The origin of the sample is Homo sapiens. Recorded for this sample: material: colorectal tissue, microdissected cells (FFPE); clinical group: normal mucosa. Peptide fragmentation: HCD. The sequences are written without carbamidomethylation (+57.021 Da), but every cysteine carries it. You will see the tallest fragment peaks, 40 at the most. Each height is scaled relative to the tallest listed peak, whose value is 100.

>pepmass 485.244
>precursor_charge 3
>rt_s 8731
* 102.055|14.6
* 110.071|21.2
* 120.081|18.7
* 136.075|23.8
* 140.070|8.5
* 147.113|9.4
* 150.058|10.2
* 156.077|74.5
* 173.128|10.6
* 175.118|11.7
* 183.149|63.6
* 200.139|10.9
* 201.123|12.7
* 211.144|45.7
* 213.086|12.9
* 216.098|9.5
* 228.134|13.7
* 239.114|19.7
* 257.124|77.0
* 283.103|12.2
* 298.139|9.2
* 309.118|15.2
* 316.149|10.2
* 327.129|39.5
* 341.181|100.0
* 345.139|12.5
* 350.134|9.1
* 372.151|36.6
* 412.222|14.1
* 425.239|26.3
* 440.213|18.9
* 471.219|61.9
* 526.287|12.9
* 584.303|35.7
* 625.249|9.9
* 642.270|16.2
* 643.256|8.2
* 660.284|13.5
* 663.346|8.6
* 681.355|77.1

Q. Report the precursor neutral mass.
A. 1452.710 Da, i.e. (m/z − 1.00728) × 3.

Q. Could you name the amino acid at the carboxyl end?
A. H (histidine).

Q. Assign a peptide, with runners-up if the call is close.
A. ETNLDSLPLVDTH
Conf.: almost certain, 99%

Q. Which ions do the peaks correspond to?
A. a1+ = 102.06 | Imm-H = 110.07 | y1+ = 156.08 | internal SL-CO = 173.13 | internal LP-CO = 183.15 | internal NL-CO = 200.14 | internal SL = 201.12 | internal LP = 211.14 | b2-H2O+ = 213.09 | internal TN = 216.10 | internal NL = 228.13 | y2-H2O+ = 239.11 | y2+ = 257.12 | internal LDS-H2O = 298.14 | internal LDS = 316.15 | b3-H2O+ = 327.13 | y6++ = 341.18 | b3+ = 345.14 | y3+ = 372.15 | internal PLVD = 425.24 | b4-H2O+ = 440.21 | y4+ = 471.22 | internal PLVDT = 526.29 | y5+ = 584.30 | b6-H2O+ = 642.27 | b6-NH3+ = 643.26 | b6+ = 660.28 | y6-H2O+ = 663.35 | y6+ = 681.36

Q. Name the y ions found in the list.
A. y1, y2, y3, y4, y5 and y6.